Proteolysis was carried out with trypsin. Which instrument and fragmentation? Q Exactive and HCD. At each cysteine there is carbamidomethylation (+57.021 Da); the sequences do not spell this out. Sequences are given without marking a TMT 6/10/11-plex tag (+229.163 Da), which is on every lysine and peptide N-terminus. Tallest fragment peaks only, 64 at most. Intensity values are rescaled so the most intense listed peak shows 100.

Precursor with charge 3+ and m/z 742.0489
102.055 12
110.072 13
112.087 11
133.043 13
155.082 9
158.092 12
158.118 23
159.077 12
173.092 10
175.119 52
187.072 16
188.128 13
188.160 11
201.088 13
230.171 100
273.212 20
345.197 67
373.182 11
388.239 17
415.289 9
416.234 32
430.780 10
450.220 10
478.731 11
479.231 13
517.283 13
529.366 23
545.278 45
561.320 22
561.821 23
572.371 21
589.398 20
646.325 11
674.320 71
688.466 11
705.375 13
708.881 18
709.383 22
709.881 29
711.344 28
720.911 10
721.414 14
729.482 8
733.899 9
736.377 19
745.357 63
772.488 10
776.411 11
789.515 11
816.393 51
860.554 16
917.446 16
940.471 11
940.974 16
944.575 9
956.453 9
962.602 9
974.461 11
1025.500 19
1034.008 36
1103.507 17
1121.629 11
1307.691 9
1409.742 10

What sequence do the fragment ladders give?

The precursor at m/z 742.0489, charge 3+, has a neutral mass of 2223.125 Da.

The y-ion series, read from the C-terminus, with a start of 19.018 (water plus a proton):
y1 175.119: +156.101 = R
y3 589.398: +414.279 = a gap that could be G + K(+229.16)
y4 688.466: +99.068 = V
y5 789.515: +101.049 = T
y6 860.554: +71.039 = A
y8 1121.629: +261.075 = a gap that could be C(+57.02) + T, or M(+15.99) + N
y(n) 1307.691: +186.062 = a gap that could be W, or A + D, or E + G
Going from the last y ion to the whole peptide (MH+): 916.44 = an unresolved gap

The b ions, taken from the N-terminus, build up from a proton (1.007):
b1 345.197: +344.190 = D with the terminal +229.16
b2 416.234: +71.037 = A
b3 545.278: +129.044 = E
b4 674.320: +129.042 = E
b5 745.357: +71.037 = A
b6 816.393: +71.036 = A
b7 917.446: +101.053 = T
b8 974.461: +57.015 = G
b9 1103.507: +129.046 = E

Sequence with mass gaps: DAEEAATGE[gap 261.075]ATV[gap 414.279]R.

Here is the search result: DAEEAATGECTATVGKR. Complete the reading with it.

261.075: C(+57.02)T, 261.078 by calculation
414.279: GK(+229.16), 414.279 by calculation
Calculated mass 2223.121 Da; observed 2223.125 Da.

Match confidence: high
Peaks accounted for: 102.055 (E immonium), 112.087 (R-NH3 immonium), 133.043 (C(cam) immonium), 155.082 (int AT-H2O), 158.092 (y1-NH3), 159.077 (int TG), 173.092 (int AT), 175.119 (y1), 187.072 (int GE), 201.088 (int AE), 230.171 (tag ion), 345.197 (b1), 388.239 (a2), 415.289 (int GK), 416.234 (b2), 430.780 (y6(2+)), 517.283 (a3), 545.278 (b3), 561.320 (y8(2+)), 561.821 (y8(2+) M+1), 572.371 (y3-NH3), 589.398 (y3), 646.325 (a4), 674.320 (b4), 688.466 (y4), 736.377 (prec-NH3(3+)), 745.357 (b5), 772.488 (y5-NH3), 789.515 (y5), 816.393 (b6), 860.554 (y6), 917.446 (b7), 940.471 (y16(2+)), 940.974 (y16(2+) M+1), 944.575 (y7-NH3), 956.453 (b8-H2O), 974.461 (b8), 1103.507 (b9), 1121.629 (y8), 1307.691 (y10)